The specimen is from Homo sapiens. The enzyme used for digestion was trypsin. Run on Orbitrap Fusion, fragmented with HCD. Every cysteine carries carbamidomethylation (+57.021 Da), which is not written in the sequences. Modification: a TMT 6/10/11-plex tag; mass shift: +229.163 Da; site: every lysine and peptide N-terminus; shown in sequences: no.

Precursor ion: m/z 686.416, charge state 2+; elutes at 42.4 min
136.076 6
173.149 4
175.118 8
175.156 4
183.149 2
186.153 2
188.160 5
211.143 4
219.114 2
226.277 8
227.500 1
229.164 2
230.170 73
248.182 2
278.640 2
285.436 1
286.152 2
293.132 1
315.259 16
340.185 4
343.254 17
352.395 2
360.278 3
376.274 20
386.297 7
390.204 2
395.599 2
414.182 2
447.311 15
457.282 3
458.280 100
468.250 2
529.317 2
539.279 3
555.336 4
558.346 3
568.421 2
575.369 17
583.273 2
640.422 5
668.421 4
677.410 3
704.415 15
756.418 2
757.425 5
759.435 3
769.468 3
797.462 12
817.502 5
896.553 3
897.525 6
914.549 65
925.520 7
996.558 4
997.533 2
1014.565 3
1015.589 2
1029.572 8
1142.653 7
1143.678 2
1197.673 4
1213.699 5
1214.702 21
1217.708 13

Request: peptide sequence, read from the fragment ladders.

From precursor m/z 686.416 and charge 2+, the neutral mass comes to 1370.817 Da.

Starting from water plus a proton (19.018), the y series reads from the C-terminus:
y1 376.274: +357.256 = K(+229.16)
y2 447.311: +71.037 = A
y3 575.369: +128.058 = Q
y4 704.415: +129.046 = E
y5 817.502: +113.087 = L/I
y6 914.549: +97.047 = P
y7 1029.572: +115.023 = D
Interval from the last y ion to the full peptide (MH+): 342.25 = L/I with the terminal +229.16

b series, N-terminal end first, starting from the mass of a proton (1.007):
b1 343.254: +342.247 = L/I with the terminal +229.16
b2 458.280: +115.026 = D
b3 555.336: +97.056 = P
b4 668.421: +113.085 = L/I
b5 797.462: +129.041 = E
b6 925.520: +128.058 = Q
b7 996.558: +71.038 = A
How far from the last b ion to MH+ minus water? 357.26 = K(+229.16)

With a calculated mass of 1370.818 Da, LDPLEQAK is the matched peptide. The steps do not tell L from I, so the letters chosen there are not shown by the ladders.

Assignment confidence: almost certain, 99%
Fragment assignments:
183.149,internal-PL-CO
211.143,internal-PL
230.170,whole tag
315.259,a1
340.185,internal-PLE
343.254,b1
376.274,y1
447.311,y2
458.280,b2
539.279,internal-PLEQA
555.336,b3
558.346,y3-NH3
575.369,y3
640.422,a4
668.421,b4
677.410,precursor-H2O++
704.415,y4
769.468,a5
797.462,b5
817.502,y5
896.553,y6-H2O
897.525,y6-NH3
914.549,y6
925.520,b6
996.558,b7
1029.572,y7